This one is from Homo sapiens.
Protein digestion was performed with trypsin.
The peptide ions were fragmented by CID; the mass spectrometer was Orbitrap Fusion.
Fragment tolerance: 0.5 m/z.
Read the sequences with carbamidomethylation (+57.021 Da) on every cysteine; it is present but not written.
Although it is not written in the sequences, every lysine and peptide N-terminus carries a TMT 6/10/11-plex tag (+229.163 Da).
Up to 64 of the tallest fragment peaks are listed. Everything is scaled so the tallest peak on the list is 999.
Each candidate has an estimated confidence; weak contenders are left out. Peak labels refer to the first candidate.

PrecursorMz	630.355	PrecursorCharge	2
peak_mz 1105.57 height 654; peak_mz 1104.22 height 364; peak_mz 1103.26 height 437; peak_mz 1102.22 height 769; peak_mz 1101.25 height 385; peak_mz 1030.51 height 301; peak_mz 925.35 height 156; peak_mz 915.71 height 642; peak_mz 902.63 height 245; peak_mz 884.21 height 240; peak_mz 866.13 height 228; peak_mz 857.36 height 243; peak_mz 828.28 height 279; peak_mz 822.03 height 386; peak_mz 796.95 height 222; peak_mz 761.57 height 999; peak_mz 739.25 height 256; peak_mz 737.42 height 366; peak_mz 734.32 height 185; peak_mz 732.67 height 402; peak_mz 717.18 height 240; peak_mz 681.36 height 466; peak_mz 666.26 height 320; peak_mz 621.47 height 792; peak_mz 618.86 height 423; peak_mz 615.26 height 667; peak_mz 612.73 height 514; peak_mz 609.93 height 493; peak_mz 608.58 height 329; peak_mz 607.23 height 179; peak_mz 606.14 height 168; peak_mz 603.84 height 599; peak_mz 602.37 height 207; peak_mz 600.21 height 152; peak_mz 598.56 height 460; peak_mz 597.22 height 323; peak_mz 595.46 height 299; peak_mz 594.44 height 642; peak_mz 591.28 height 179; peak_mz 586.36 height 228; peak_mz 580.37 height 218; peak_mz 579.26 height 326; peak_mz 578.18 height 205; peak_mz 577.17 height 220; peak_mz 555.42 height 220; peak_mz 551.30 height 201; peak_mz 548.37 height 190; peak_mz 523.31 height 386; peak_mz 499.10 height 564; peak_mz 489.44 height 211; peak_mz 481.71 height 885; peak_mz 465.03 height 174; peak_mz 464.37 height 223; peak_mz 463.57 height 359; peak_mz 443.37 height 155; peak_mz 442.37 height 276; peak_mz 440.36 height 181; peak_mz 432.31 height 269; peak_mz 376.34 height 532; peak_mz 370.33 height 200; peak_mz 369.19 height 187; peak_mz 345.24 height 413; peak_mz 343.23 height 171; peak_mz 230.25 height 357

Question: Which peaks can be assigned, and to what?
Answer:
376.34,y1 +K
523.31,y2 +F
594.44,y3 +A
681.36,y4 +S
915.71,y6 +SF
345.24,b1 +D
432.31,b2 +S
579.26,b3 +F
666.26,b4 +S
737.42,b5 +A
551.30,a3
621.47,precursor-H2O++
595.46,y3 isotope

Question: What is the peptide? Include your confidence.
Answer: DSFSAFK, probability 99%

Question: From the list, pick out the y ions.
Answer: y1, y2, y3, y4 and y6.